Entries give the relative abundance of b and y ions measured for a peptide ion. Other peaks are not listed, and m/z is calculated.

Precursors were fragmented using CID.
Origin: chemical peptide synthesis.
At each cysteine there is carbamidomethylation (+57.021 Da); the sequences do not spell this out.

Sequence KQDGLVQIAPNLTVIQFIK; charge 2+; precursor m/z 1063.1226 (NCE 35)
372.188:0.08 <b3>
407.265:0.05 <y3>
429.209:0.01 <b4>
477.274:0.01 <b9^2>
535.324:0.08 <y4>
538.329:0.01 <y9^2>
542.293:0.09 <b5>
582.822:0.01 <b11^2>
586.856:0.01 <y10^2>
622.374:0.01 <y11^2>
639.364:0.02 <b12^2>
641.362:0.23 <b6>
648.408:0.10 <y5>
689.888:0.01 <b13^2>
739.422:0.03 <b14^2>
742.945:0.01 <y13^2>
747.476:0.05 <y6>
769.420:0.12 <b7>
792.480:0.01 <y14^2>
795.964:0.03 <b15^2>
848.524:0.09 <y7>
859.994:0.04 <b16^2>
877.532:0.01 <y16^2>
882.504:0.45 <b8>
933.528:0.14 <b17^2>
953.541:0.56 <b9>
961.608:0.03 <y8>
990.070:0.08 <b18^2>
999.075:0.05 <y18^2>
1050.594:0.01 <b10>
1075.651:0.03 <y9>
1164.637:0.02 <b11>
1172.704:1.00 <y10>
1243.741:0.95 <y11>
1277.721:0.06 <b12>
1356.825:0.34 <y12>
1378.769:0.05 <b13>
1477.837:0.11 <b14>
1484.884:0.33 <y13>
1583.952:0.18 <y14>
1590.921:0.12 <b15>
1697.036:0.02 <y15>
1718.980:0.06 <b16>
1754.057:0.15 <y16>
1866.048:0.02 <b17>
1869.084:0.05 <y17>
1979.132:0.01 <b18>

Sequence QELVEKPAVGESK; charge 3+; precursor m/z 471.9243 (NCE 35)
147.113:0.03 <y1>
210.608:0.01 <y4^2>
234.145:0.73 <y2>
258.108:0.11 <b2>
260.142:0.05 <y5^2>
344.187:1.00 <y7^2>
363.187:0.01 <y3>
364.203:0.02 <b6^2>
371.193:0.07 <b3>
408.235:0.74 <y8^2>
412.729:0.01 <b7^2>
420.209:0.33 <y4>
448.248:0.04 <b8^2>
470.261:0.01 <b4>
472.756:0.01 <y9^2>
497.782:0.03 <b9^2>
519.277:0.17 <y5>
522.290:0.62 <y10^2>
526.293:0.02 <b10^2>
578.832:0.76 <y11^2>
590.314:0.24 <y6>
590.814:0.24 <b11^2>
599.304:0.05 <b5>
634.330:0.10 <b12^2>
643.354:0.05 <y12^2>
687.367:0.71 <y7>
727.398:0.03 <b6>
815.462:0.02 <y8>
824.451:0.01 <b7>
895.488:0.01 <b8>
944.505:0.01 <y9>
994.557:0.01 <b9>

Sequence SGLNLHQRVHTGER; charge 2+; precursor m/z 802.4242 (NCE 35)
258.145:0.06 <b3>
304.162:0.10 <y2>
361.183:0.18 <y3>
372.188:0.11 <b4>
453.749:0.18 <b8^2>
462.231:0.48 <y4>
485.272:0.31 <b5>
503.283:0.20 <b9^2>
560.292:0.26 <y9^2>
571.812:0.25 <b10^2>
599.290:0.95 <y5>
616.834:0.22 <y10^2>
622.331:0.44 <b6>
622.336:0.44 <b11^2>
650.847:0.15 <b12^2>
673.855:0.41 <y11^2>
698.358:0.78 <y6>
715.368:0.60 <b13^2>
730.397:0.32 <y12^2>
750.389:0.34 <b7>
758.908:0.65 <y13^2>
854.459:0.02 <y7>
906.490:0.58 <b8>
982.518:0.10 <y8>
1005.559:0.38 <b9>
1119.577:0.03 <y9>
1142.618:0.53 <b10>
1243.665:0.10 <b11>
1300.687:0.09 <b12>
1429.729:1.00 <b13>

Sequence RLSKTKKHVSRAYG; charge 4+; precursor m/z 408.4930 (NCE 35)
239.103:0.09 <y2>
243.163:0.13 <b4^2>
263.805:0.02 <y7^3>
270.192:0.19 <b2>
306.503:0.02 <y8^3>
326.674:0.66 <y6^2>
327.210:0.66 <b8^3>
349.202:0.12 <y9^3>
357.224:0.25 <b3>
357.735:0.25 <b6^2>
360.233:0.96 <b9^3>
382.884:0.98 <y10^3>
389.244:0.88 <b10^3>
395.204:1.00 <y7^2>
421.782:0.34 <b7^2>
425.582:0.23 <y11^3>
441.277:0.19 <b11^3>
454.593:0.09 <y12^3>
459.251:0.44 <y8^2>
466.241:0.06 <y4>
485.319:0.76 <b4>
490.312:0.49 <b8^2>
519.311:0.15 <b13^3>
523.299:0.46 <y9^2>
553.273:0.91 <y5>
573.823:0.34 <y10^2>
586.367:0.02 <b5>
652.341:0.32 <y6>
681.386:0.05 <y12^2>
714.462:0.12 <b6>
737.928:0.04 <y13^2>
789.400:0.05 <y7>
842.557:0.03 <b7>
917.495:0.02 <y8>

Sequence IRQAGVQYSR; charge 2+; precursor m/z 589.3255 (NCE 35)
175.119:0.14 <y1>
262.151:0.10 <y2>
270.192:0.29 <b2>
313.193:0.03 <b6^2>
326.674:0.01 <y5^2>
355.185:0.01 <y6^2>
377.222:0.03 <b7^2>
398.251:0.06 <b3>
425.214:0.17 <y3>
454.733:0.03 <y8^2>
469.288:0.11 <b4>
502.270:0.02 <b9^2>
526.310:0.11 <b5>
532.783:0.19 <y9^2>
553.273:0.34 <y4>
625.378:0.37 <b6>
652.341:0.11 <y5>
709.363:0.52 <y6>
753.437:0.52 <b7>
780.400:0.56 <y7>
908.458:1.00 <y8>
916.500:0.21 <b8>
1003.532:0.25 <b9>

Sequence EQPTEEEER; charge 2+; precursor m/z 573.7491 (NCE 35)
175.119:0.04 <y1>
258.108:0.06 <b2>
281.627:0.01 <y4^2>
304.162:0.06 <y2>
346.148:0.02 <y5^2>
355.161:0.01 <b3>
433.204:0.06 <y3>
445.199:1.00 <y7^2>
456.209:0.08 <b4>
509.228:0.16 <y8^2>
562.247:0.41 <y4>
585.251:0.04 <b5>
691.289:0.10 <y5>
714.294:0.01 <b6>
792.337:0.01 <y6>
843.337:0.03 <b7>
889.390:0.33 <y7>
972.379:0.03 <b8>
1017.448:0.04 <y8>

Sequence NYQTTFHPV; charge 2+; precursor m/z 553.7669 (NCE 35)
215.139:0.17 <y2>
250.137:0.57 <y4^2>
278.114:0.38 <b2>
300.661:0.01 <y5^2>
351.184:0.01 <y6^2>
352.198:0.29 <y3>
406.172:0.46 <b3>
415.214:0.09 <y7^2>
446.701:0.01 <b7^2>
495.227:0.05 <b8^2>
496.745:0.23 <y8^2>
499.266:0.33 <y4>
507.220:0.24 <b4>
600.314:0.39 <y5>
608.267:0.07 <b5>
701.362:0.87 <y6>
755.336:0.11 <b6>
829.420:1.00 <y7>
892.395:0.19 <b7>
989.448:0.01 <b8>
992.484:0.01 <y8>

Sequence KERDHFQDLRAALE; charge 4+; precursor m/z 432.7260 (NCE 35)
129.576:0.01 <b2^2>
148.060:0.06 <y1>
177.096:0.01 <b4^3>
207.627:0.01 <b3^2>
258.145:0.01 <b2>
261.145:0.02 <y2>
265.140:0.01 <b4^2>
271.805:0.01 <b6^3>
280.164:0.01 <y5^2>
314.491:0.01 <b7^3>
333.670:0.01 <b5^2>
390.528:0.01 <b9^3>
394.219:0.01 <y7^2>
400.544:0.01 <y10^3>
403.219:0.01 <y4>
407.204:0.01 <b6^2>
414.246:0.01 <b3>
442.562:0.03 <b10^3>
471.233:0.01 <b7^2>
527.615:0.63 <b13^3>
528.747:1.00 <b8^2>
559.320:0.01 <y5>
585.289:0.01 <b9^2>
600.312:0.01 <y10^2>
663.339:0.09 <b10^2>
666.332:0.01 <b5>
672.404:0.01 <y6>
734.376:0.04 <b12^2>
787.431:0.01 <y7>
800.397:0.01 <y13^2>
813.400:0.01 <b6>
915.489:0.01 <y8>
1056.486:0.01 <b8>

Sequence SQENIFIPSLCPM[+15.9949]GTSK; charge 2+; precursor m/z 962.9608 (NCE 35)
335.193:0.01 <y3>
345.140:0.01 <b3>
392.214:0.01 <y4>
459.183:0.01 <b4>
539.249:0.01 <y5>
547.254:0.01 <y10^2>
572.267:0.06 <b5>
603.797:0.01 <y11^2>
636.302:0.04 <y6>
719.336:0.06 <b6>
790.894:0.01 <y14^2>
796.333:0.06 <y7>
832.420:0.30 <b7>
855.415:0.01 <y15^2>
909.417:0.01 <y8>
919.445:0.01 <y16^2>
929.473:0.01 <b8>
996.449:0.01 <y9>
1016.505:0.01 <b9>
1093.502:1.00 <y10>
1129.589:0.03 <b10>
1206.586:0.13 <y11>
1289.620:0.03 <b11>
1353.654:0.12 <y12>
1386.672:0.01 <b12>
1466.738:0.01 <y13>
1533.708:0.01 <b13>
1580.781:0.01 <y14>
1590.729:0.01 <b14>
1691.777:0.01 <b15>
1709.824:0.01 <y15>
1778.809:0.01 <b16>

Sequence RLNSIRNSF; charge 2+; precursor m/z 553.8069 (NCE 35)
166.086:0.30 <y1>
253.118:0.49 <y2>
262.135:0.02 <y4^2>
270.192:0.13 <b2>
292.679:0.03 <b5^2>
362.193:0.06 <y6^2>
367.161:0.02 <y3>
384.235:0.03 <b3>
419.214:0.02 <y7^2>
427.751:0.08 <b7^2>
471.267:1.00 <b4>
523.262:0.42 <y4>
584.352:0.01 <b5>
636.346:0.02 <y5>
723.378:0.02 <y6>
740.453:0.03 <b6>
837.421:0.26 <y7>
854.495:0.59 <b7>
941.528:0.47 <b8>
950.505:0.01 <y8>